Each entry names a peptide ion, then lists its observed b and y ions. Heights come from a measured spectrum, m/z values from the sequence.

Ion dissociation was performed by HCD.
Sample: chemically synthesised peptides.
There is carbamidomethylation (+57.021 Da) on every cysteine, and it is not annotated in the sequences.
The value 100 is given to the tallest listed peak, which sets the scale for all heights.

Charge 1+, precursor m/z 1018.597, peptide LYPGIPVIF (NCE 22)
277.1547/2 = b2|279.1703/7 = y2|431.2289/7 = b4|475.2915/100 = y4|544.3130/40 = b5|588.3755/2 = y5|641.3657/2 = b6|740.4341/13 = b7|
742.4498/99 = y7|853.5182/21 = b8|905.5131/2 = y8

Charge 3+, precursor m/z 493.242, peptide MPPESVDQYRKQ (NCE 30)
147.0764/6 = y1|229.1005/6 = b2|275.1714/2 = y2|361.7008/4 = y5 2+|419.2143/1 = y6 2+|431.2725/2 = y3|512.2645/9 = y8 2+|576.7858/7 = y9 2+|
594.3358/5 = y4|625.3122/100 = y10 2+|673.8386/54 = y11 2+|722.3944/7 = y5|837.4213/8 = y6|936.4897/2 = y7|1023.5218/8 = y8|1152.5643/3 = y9

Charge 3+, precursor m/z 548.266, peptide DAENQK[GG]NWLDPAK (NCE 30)
147.1128/27 = y1|187.0713/34 = b2|218.1499/9 = y2|315.2027/100 = y3|316.1139/9 = b3|430.1569/6 = b4|430.2296/37 = y4|543.3137/52 = y5|
558.2155/10 = b5|607.3198/5 = y9 2+|664.3413/8 = y10 2+|728.8626/6 = y11 2+|729.3930/31 = y6|800.3533/8 = b6|843.4359/32 = y7|914.3962/4 = b7|
1085.5739/6 = y8